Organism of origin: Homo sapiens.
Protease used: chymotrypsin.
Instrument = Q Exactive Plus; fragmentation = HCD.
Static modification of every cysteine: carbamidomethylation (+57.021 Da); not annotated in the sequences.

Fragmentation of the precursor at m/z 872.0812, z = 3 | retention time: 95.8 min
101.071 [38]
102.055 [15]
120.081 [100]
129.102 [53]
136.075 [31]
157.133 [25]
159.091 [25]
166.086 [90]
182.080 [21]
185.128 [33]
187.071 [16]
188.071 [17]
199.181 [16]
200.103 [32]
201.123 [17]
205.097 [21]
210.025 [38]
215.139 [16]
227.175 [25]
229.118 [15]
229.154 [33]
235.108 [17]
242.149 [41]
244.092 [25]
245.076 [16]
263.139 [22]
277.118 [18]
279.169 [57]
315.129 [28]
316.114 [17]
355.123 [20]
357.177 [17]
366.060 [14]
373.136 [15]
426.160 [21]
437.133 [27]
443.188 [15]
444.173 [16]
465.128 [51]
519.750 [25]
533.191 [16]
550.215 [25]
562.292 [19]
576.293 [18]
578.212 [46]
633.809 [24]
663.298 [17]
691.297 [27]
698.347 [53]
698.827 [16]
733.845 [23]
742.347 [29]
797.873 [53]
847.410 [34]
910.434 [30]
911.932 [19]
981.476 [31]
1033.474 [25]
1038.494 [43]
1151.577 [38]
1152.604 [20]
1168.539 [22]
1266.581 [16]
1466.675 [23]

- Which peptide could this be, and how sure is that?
  1. LQANRDPDAGIDEAQVEQDAQALF (99%)

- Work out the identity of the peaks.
  166.086 y1 | 279.169 y2 | 242.149 b2 | 910.434 b8 | 981.476 b9 | 1038.494 b10 | 519.750 b10^2 | 1151.577 b11 | 576.293 b11^2 | 633.809 b12^2 | 1466.675 b14 | 733.845 b14^2 | 797.873 b15^2 | 847.410 b16^2 | 911.932 b17^2 | 1033.474 b19^2 | 1168.539 b22^2 | 157.133 internal AL-28 | 185.128 internal AL | 187.071 internal DA | 200.103 internal QA | 201.123 internal ID-28 | 229.118 internal ID | 244.092 internal QD | 245.076 internal DE | 315.129 internal QDA | 316.114 internal DEA | 355.123 internal EQD-18 | 357.177 internal QVE | 373.136 internal EQD | 443.188 internal QDAQ | 444.173 internal DEAQ | 101.071 imm(Q) | 102.055 imm(E) | 120.081 imm(F)